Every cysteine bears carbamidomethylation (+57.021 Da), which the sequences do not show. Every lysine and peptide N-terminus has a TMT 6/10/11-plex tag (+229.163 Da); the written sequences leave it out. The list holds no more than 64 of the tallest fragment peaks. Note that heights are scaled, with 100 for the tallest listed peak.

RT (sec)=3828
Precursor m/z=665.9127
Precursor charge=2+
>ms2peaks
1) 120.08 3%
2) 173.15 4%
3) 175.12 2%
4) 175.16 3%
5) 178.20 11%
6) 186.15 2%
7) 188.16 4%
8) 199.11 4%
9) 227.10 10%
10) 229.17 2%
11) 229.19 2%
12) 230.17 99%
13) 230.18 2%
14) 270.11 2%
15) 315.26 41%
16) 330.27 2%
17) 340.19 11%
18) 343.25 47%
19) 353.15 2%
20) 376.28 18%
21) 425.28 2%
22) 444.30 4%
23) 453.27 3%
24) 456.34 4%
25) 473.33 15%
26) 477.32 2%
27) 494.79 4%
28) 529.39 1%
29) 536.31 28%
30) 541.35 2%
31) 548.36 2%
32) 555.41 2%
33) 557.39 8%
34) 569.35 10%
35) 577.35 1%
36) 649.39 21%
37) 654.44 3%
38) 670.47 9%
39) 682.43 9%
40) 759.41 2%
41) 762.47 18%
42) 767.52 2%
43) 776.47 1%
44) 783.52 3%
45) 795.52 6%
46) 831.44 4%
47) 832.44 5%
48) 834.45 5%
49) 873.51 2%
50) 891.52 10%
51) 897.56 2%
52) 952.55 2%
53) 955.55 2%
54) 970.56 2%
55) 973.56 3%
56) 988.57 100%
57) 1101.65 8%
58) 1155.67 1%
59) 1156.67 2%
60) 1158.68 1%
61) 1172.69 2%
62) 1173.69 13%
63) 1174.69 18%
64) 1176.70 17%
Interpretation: LPELLCK
Estimated confidence: 0.99
Alternatives: none
Modifications: only the fixed ones
Error: +0.9 ppm
Bond coverage: 6 of 6
Source protein: Acetyl-CoA carboxylase 2 (Acacb, E9Q4Z2)
Residues: 350-356
Species: Mus musculus
Precursor neutral mass: 1329.811 Da
Peak assignments: 376.28: y1, 536.31: y2, 649.39: y3, 762.47: y4, 891.52: y5, 988.57: y6, 494.79: y6^2, 343.25: b1, 569.35: b3, 682.43: b4, 795.52: b5, 955.55: b6, 873.51: y5-18, 970.56: y6-18, 315.26: a1, 541.35: a3, 654.44: a4, 767.52: a5, 199.11: int. PE-28, 227.10: int. PE, 340.19: int. PEL, 453.27: int. PELL, 230.17: whole tag

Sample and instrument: Sample organism: Mus musculus. Recorded for this sample: run type: fraction series; material: liver; genotype: Hlcs floxed; time: 24 h fasted; tmt mix: eGFP-injected control and iCre-injected Hlcs liver knockout; fraction: 12. The peptides result from digestion with trypsin. MS2 spectra: HCD, acquired on Orbitrap Fusion Lumos.